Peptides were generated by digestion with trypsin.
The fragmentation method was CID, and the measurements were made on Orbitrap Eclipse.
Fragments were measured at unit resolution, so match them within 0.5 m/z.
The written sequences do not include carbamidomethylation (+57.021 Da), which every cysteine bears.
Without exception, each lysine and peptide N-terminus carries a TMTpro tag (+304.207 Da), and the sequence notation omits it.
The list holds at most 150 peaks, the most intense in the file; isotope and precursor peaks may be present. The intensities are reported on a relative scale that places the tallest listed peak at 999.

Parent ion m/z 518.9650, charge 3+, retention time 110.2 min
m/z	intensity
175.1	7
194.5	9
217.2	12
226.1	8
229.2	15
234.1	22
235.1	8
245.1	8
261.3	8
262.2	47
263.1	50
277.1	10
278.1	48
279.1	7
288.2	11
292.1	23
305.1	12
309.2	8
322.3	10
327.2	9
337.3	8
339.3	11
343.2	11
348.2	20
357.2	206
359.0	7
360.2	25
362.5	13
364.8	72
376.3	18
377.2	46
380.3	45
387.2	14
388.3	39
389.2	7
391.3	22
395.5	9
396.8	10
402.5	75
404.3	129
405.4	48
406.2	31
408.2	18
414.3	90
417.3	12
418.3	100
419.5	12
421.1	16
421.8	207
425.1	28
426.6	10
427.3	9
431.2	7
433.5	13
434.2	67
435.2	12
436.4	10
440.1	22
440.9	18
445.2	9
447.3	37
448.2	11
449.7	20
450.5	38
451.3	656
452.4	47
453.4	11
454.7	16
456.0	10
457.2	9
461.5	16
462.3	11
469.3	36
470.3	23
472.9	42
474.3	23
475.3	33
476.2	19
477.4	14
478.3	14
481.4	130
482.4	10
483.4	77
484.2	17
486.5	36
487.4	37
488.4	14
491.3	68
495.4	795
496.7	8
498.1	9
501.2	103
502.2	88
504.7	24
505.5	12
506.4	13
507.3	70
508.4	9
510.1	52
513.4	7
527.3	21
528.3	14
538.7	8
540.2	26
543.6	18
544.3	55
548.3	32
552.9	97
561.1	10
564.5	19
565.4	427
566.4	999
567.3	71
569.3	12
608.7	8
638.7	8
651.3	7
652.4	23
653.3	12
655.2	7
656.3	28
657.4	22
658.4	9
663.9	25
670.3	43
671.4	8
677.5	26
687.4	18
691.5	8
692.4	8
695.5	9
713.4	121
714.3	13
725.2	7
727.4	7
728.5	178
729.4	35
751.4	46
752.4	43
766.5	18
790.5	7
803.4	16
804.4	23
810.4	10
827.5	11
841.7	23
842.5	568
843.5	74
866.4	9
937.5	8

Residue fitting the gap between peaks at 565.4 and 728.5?
Difference 163.1, in line with tyrosine (Y) (residue mass 163.1).

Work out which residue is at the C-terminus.
K, lysine.

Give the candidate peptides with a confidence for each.
LFYNFDK, very strong, 99%

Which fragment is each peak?
y3^2 (357.2), y4^2 (414.3), b1 (418.3), b1+i (419.5), b4^2 (421.8), y1 (451.3), y1+i (452.4), b5^2 (495.4), b6^2 (552.9), b2 (565.4), y2 (566.4), y2+i (567.3), y3 (713.4), y3+i (714.3), b3 (728.5), b3+i (729.4), b4 (842.5), b4+i (843.5)

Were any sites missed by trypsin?
No missed sites.

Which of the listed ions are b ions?
b1, b2, b3, b4, b5 and b6.

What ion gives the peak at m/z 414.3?
The signal at m/z 414.3 is annotated y4^2: the last 4 residues (NFDK), charge 2+.

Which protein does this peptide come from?
DNA mismatch repair protein Msh6 (MSH6, P52701), residues 1036 to 1042.